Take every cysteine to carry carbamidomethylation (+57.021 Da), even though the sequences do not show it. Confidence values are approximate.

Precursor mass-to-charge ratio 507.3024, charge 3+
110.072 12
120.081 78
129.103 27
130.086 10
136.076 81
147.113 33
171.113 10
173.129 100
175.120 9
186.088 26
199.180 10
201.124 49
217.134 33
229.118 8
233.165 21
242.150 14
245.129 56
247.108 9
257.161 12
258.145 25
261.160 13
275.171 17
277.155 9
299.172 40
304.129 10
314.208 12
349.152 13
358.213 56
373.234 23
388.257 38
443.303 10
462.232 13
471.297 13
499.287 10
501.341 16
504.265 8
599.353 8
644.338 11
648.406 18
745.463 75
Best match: SIIGQYLPFILQK
Certainty: 0.99
Modifications: none
Chemical formula: C74H118N16O18
Calculated monoisotopic mass: 1518.8810 Da
Matched intensity: 93%
Bond coverage: 9 of 12
Precursor neutral mass: 1518.885 Da
Matched peaks:
147.11,y1 +K
275.17,y2 +Q
388.26,y3 +L
501.34,y4 +I
648.41,y5 +F
745.46,y6 +P
373.23,y6++
201.12,b2 +SI
314.21,b3 +I
499.29,b5 +GQ
129.10,y1-H2O
130.09,y1-NH3
257.16,y2-H2O
258.15,y2-NH3
644.34,b6-H2O
173.13,a2
171.11,internal IG
186.09,internal GQ
217.13,internal PF-CO
233.17,internal FI-CO
242.15,internal LQ
245.13,internal PF
261.16,internal FI
277.16,internal YL
299.17,internal IGQ
349.15,internal GQY
358.21,internal LPF
462.23,internal IGQY
471.30,internal LPFI
599.35,internal PFILQ
120.08,F immonium
136.08,Y immonium

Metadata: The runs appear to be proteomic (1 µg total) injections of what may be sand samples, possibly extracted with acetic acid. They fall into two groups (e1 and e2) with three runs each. Digest: trypsin. How were the ions fragmented? By HCD.